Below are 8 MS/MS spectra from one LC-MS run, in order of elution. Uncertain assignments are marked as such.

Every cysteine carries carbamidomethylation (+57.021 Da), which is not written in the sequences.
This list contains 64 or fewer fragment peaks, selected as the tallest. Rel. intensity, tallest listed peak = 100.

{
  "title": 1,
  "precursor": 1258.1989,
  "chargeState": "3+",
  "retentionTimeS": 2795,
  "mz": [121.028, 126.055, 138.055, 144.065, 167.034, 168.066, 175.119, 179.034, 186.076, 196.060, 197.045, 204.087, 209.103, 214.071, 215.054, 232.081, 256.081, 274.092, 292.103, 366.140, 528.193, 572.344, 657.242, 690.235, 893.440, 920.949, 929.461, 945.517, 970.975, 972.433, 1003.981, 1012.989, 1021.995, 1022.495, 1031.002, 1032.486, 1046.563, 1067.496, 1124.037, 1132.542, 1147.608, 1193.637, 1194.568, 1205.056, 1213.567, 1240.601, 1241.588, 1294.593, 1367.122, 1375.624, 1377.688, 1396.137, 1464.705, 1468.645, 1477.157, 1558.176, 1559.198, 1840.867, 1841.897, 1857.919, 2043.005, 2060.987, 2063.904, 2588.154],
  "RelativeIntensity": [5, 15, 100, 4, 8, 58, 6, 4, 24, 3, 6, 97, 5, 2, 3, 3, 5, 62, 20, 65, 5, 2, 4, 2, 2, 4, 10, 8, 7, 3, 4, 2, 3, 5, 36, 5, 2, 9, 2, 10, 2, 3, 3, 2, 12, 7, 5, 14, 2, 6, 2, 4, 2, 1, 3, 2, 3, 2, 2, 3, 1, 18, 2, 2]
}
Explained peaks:
m/z 175.119: y1
m/z 572.344: y5
m/z 945.517: y8
m/z 1046.563: y9
m/z 1147.608: y10
m/z 1377.688: y12
m/z 1464.705: y13
m/z 209.103: b2
m/z 138.055: HexNAc fragment oxonium
m/z 144.065: HexNAc fragment oxonium
m/z 168.066: HexNAc-2H2O oxonium
m/z 186.076: HexNAc-H2O oxonium
m/z 204.087: HexNAc oxonium
m/z 274.092: NeuAc-H2O oxonium
m/z 292.103: NeuAc oxonium
m/z 366.140: HexHexNAc oxonium
m/z 528.193: Hex2HexNAc oxonium
m/z 657.242: HexHexNAcNeuAc oxonium
m/z 929.461: Y0²⁺
m/z 1031.002: Y1²⁺
m/z 1132.542: Y2²⁺
m/z 1213.567: Y3²⁺
m/z 1294.593: Y4²⁺
m/z 1375.624: Y5²⁺
m/z 1857.919: Y0
m/z 2060.987: Y1
m/z 2588.154: Y4
Leading candidate: HAAN(HexNAc4Hex5NeuAc1)STETTPEFGVLQR via the M+1 peak - strong, 90%
Modified residues: an N-glycan of composition HexNAc4Hex5NeuAc1 on N4
Intensity explained: 80%
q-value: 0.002
Protein match: B30.2/SPRY domain-containing protein (si:ch211-14a17.10, A0A8P4GA14)

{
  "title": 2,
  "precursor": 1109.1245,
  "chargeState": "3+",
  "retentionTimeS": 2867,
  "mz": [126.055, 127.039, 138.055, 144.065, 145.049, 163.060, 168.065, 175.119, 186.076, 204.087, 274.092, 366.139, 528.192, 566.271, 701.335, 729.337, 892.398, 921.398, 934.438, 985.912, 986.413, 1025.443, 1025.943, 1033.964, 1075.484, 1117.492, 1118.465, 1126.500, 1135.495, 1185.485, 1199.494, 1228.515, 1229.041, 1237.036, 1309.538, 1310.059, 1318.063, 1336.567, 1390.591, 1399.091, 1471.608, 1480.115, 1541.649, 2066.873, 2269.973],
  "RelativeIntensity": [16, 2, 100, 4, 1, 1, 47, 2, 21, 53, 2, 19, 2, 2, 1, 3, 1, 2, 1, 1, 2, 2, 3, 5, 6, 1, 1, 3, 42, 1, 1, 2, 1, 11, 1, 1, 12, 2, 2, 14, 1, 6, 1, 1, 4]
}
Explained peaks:
m/z 175.119: y1
m/z 566.271: b4
m/z 729.337: b5
m/z 892.398: b6
m/z 1199.494: b8
m/z 1336.567: b9
m/z 701.335: a5
m/z 138.055: HexNAc fragment oxonium
m/z 144.065: HexNAc fragment oxonium
m/z 168.065: HexNAc-2H2O oxonium
m/z 186.076: HexNAc-H2O oxonium
m/z 204.087: HexNAc oxonium
m/z 366.139: HexHexNAc oxonium
m/z 528.192: Hex2HexNAc oxonium
m/z 1033.964: Y0²⁺
m/z 1135.495: Y1²⁺
m/z 1237.036: Y2²⁺
m/z 1318.063: Y3²⁺
m/z 1399.091: Y4²⁺
m/z 1480.115: Y5²⁺
m/z 2269.973: Y1
Leading candidate: WLEHYYCFHGHN(HexNAc3Hex4)FTR via the M+1 peak - strong, 90%
Modified residues: an N-glycan of composition HexNAc3Hex4 on N12
Intensity explained: 86%
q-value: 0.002

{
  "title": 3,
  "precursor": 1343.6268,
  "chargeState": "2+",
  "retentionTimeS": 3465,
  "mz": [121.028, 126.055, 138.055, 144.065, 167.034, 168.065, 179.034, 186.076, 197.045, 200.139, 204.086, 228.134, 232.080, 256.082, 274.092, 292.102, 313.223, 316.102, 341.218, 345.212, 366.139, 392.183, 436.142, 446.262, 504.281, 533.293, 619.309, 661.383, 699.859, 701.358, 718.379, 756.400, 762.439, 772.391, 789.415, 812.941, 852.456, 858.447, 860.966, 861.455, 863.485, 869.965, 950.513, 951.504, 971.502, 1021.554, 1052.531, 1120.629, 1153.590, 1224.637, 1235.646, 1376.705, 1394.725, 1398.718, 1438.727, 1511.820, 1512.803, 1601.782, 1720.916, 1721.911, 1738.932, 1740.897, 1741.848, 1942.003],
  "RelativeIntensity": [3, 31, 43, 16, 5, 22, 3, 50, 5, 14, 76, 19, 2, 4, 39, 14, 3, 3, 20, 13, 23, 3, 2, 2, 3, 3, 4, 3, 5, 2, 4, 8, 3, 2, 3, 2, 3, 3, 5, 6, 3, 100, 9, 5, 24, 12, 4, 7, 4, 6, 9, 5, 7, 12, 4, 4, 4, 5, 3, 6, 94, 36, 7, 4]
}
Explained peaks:
m/z 345.212: y3
m/z 446.262: y4
m/z 533.293: y5
m/z 661.383: y6
m/z 762.439: y7
m/z 863.485: y8
m/z 950.513: y9
m/z 1021.554: y10
m/z 1120.629: y11
m/z 1235.646: y12
m/z 1398.718: y13
m/z 699.859: y13²⁺
m/z 1511.820: y14
m/z 756.400: y14²⁺
m/z 812.941: y15²⁺
m/z 228.134: b2
m/z 341.218: b3
m/z 504.281: b4
m/z 619.309: b5
m/z 718.379: b6
m/z 789.415: b7
m/z 1394.725: b13
m/z 701.358: b6-NH3
m/z 772.391: b7-NH3
m/z 858.447: b8-H2O
m/z 1376.705: b13-H2O
m/z 200.139: a2
m/z 313.223: a3
m/z 138.055: HexNAc fragment oxonium
m/z 144.065: HexNAc fragment oxonium
m/z 168.065: HexNAc-2H2O oxonium
m/z 186.076: HexNAc-H2O oxonium
m/z 204.086: HexNAc oxonium
m/z 274.092: NeuAc-H2O oxonium
m/z 292.102: NeuAc oxonium
m/z 366.139: HexHexNAc oxonium
m/z 869.965: Y0²⁺
m/z 971.502: Y1²⁺
m/z 1738.932: Y0
m/z 1942.003: Y1
m/z 392.183: internal LYD
Leading candidate: NLLYDVASTTKSTPTK plus O-linked sugar of composition HexNAc1Hex1NeuAc2 (+947.323 Da), site not determined - strong, 90%

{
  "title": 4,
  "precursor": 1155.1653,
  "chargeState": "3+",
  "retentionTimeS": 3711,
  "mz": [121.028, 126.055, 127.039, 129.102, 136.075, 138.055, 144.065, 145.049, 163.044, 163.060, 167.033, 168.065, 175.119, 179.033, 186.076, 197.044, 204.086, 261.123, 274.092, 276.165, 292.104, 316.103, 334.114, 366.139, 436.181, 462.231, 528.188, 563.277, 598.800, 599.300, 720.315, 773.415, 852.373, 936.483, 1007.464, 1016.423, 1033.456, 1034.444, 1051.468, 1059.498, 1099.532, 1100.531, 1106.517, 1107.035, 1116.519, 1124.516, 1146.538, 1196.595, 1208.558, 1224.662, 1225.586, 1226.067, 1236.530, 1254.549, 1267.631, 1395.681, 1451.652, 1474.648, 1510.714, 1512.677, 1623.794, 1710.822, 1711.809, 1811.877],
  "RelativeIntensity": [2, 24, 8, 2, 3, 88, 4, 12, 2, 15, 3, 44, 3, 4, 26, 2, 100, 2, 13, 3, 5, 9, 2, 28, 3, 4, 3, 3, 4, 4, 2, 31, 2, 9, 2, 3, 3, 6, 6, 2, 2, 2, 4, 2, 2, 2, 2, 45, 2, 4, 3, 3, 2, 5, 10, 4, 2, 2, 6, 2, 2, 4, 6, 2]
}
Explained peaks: no ion series assigned
Leading candidate: unassigned

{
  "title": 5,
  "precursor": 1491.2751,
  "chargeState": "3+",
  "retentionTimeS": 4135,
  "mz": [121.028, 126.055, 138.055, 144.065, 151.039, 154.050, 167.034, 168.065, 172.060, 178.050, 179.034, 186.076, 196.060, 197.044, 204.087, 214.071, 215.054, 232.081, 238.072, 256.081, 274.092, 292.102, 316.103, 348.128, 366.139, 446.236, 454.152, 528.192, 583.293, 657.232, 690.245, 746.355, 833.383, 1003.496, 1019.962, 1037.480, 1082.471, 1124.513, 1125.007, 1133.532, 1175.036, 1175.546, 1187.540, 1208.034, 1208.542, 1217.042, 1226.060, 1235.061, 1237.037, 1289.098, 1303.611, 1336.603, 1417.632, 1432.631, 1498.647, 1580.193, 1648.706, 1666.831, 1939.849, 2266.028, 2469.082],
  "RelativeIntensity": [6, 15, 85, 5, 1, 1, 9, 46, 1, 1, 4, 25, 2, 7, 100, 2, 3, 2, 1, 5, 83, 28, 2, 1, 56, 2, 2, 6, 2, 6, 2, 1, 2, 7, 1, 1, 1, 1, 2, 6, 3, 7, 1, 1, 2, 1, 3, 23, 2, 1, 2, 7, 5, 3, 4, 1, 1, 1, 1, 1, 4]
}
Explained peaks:
m/z 446.236: y4
m/z 583.293: y5
m/z 746.355: y6
m/z 833.383: y7
m/z 1003.496: y9
m/z 1175.546: y11
m/z 1303.611: y13
m/z 1432.631: y14
m/z 1648.706: y16
m/z 1939.849: y19
m/z 1019.962: y20²⁺
m/z 138.055: HexNAc fragment oxonium
m/z 144.065: HexNAc fragment oxonium
m/z 168.065: HexNAc-2H2O oxonium
m/z 186.076: HexNAc-H2O oxonium
m/z 204.087: HexNAc oxonium
m/z 274.092: NeuAc-H2O oxonium
m/z 292.102: NeuAc oxonium
m/z 366.139: HexHexNAc oxonium
m/z 528.192: Hex2HexNAc oxonium
m/z 657.232: HexHexNAcNeuAc oxonium
m/z 1133.532: Y0²⁺
m/z 1235.061: Y1²⁺
m/z 1336.603: Y2²⁺
m/z 1417.632: Y3²⁺
m/z 1498.647: Y4²⁺
m/z 2266.028: Y0
m/z 2469.082: Y1
Leading candidate: LN(HexNAc4Hex5NeuAc2)VSGFTDEGAGDGLSYHNGQK via the M+1 peak - strong, 90%
Modified residues: an N-glycan of composition HexNAc4Hex5NeuAc2 on N2
Intensity explained: 85%
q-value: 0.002
Protein match: Fibrinogen C-terminal domain-containing protein (LOC127374614, A0A8C4DSV2)

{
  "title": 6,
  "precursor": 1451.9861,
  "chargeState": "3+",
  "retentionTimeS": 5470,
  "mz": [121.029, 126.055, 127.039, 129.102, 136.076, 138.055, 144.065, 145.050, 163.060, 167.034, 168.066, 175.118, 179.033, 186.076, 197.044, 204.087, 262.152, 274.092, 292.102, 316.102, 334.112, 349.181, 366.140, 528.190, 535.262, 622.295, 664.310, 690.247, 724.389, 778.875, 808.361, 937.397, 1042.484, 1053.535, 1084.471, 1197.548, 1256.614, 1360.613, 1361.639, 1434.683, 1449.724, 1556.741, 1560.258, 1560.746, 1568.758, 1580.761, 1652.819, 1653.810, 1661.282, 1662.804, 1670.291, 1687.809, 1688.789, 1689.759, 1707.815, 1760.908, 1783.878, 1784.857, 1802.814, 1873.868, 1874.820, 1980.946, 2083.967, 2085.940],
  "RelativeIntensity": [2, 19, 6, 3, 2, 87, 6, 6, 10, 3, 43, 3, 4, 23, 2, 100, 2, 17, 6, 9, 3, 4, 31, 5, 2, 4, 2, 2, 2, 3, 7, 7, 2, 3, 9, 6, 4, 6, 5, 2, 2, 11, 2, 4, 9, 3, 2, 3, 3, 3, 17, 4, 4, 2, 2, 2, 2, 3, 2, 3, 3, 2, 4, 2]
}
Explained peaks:
m/z 175.118: y1
m/z 262.152: y2
m/z 349.181: y3
m/z 535.262: y4
m/z 622.295: y5
m/z 808.361: y7
m/z 937.397: y8
m/z 1084.471: y9
m/z 1197.548: y10
m/z 1360.613: y11
m/z 1556.741: y13
m/z 778.875: y13²⁺
m/z 1687.809: y14
m/z 1802.814: y15
m/z 1873.868: y16
m/z 2083.967: y18
m/z 1042.484: y18²⁺
m/z 724.389: b6
m/z 1053.535: b9
m/z 1449.724: b13
m/z 1580.761: b14
m/z 138.055: HexNAc fragment oxonium
m/z 144.065: HexNAc fragment oxonium
m/z 168.066: HexNAc-2H2O oxonium
m/z 186.076: HexNAc-H2O oxonium
m/z 204.087: HexNAc oxonium
m/z 366.140: HexHexNAc oxonium
m/z 528.190: Hex2HexNAc oxonium
m/z 1568.758: Y0²⁺
m/z 1670.291: Y1²⁺
m/z 136.076: imm. Y
Leading candidate: VKAVYYNNTPIADMPVYLFEGESWSSR, glycosylated (about 1216 Da of glycan, composition uncertain), taking the precursor as the M+1 isotope peak - strong, 90%

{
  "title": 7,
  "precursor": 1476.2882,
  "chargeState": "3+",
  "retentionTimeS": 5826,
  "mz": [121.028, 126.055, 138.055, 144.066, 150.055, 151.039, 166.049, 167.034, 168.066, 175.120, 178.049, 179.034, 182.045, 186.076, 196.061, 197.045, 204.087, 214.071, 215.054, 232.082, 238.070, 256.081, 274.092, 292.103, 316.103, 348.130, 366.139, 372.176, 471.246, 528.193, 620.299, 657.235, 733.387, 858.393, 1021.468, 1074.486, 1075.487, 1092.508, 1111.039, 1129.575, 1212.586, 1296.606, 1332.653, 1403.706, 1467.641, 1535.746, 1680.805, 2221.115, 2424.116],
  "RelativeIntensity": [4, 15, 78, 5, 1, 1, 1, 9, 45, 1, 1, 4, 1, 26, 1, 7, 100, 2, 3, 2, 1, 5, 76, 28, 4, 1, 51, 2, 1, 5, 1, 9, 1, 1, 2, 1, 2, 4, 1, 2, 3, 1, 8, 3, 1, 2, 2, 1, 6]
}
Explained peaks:
m/z 175.120: y1
m/z 1129.575: y10
m/z 372.176: b3
m/z 471.246: b4
m/z 858.393: b7
m/z 1021.468: b8
m/z 1092.508: b9
m/z 1074.486: b9-H2O
m/z 1075.487: b9-NH3
m/z 138.055: HexNAc fragment oxonium
m/z 144.066: HexNAc fragment oxonium
m/z 168.066: HexNAc-2H2O oxonium
m/z 186.076: HexNAc-H2O oxonium
m/z 204.087: HexNAc oxonium
m/z 274.092: NeuAc-H2O oxonium
m/z 292.103: NeuAc oxonium
m/z 366.139: HexHexNAc oxonium
m/z 528.193: Hex2HexNAc oxonium
m/z 657.235: HexHexNAcNeuAc oxonium
m/z 1111.039: Y0²⁺
m/z 1212.586: Y1²⁺
m/z 2424.116: Y1
Leading candidate: IEEVSWNYAPSGMNIIQN(HexNAc4Hex5NeuAc2)R via the M+1 peak - strong, 90%
Modified residues: an N-glycan of composition HexNAc4Hex5NeuAc2 on N18
Intensity explained: 84%
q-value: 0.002
Protein match: Hephaestin (cp, A0A8C4EIT7)

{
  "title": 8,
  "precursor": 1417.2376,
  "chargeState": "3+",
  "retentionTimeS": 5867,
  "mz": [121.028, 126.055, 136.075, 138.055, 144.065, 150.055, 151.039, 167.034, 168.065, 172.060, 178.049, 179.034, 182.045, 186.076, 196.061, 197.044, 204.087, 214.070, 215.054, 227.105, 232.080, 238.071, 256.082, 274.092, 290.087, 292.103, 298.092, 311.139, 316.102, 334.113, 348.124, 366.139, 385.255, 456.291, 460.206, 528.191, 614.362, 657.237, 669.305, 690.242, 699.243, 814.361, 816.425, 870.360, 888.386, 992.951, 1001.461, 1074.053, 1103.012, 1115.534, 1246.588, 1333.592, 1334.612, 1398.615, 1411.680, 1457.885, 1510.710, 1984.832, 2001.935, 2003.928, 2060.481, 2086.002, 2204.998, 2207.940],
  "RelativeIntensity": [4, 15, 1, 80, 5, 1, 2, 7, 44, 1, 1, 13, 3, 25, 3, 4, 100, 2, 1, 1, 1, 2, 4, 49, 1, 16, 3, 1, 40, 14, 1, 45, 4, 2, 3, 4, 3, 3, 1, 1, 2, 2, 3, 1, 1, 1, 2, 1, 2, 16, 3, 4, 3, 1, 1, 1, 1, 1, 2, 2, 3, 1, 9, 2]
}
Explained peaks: no ion series assigned
Leading candidate: no peptide assigned

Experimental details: Sample source (organism): Dicentrarchus labrax. Experimental condition: material: blood serum. Protease for the digest: trypsin. Analysis was carried out on Orbitrap Exploris 480.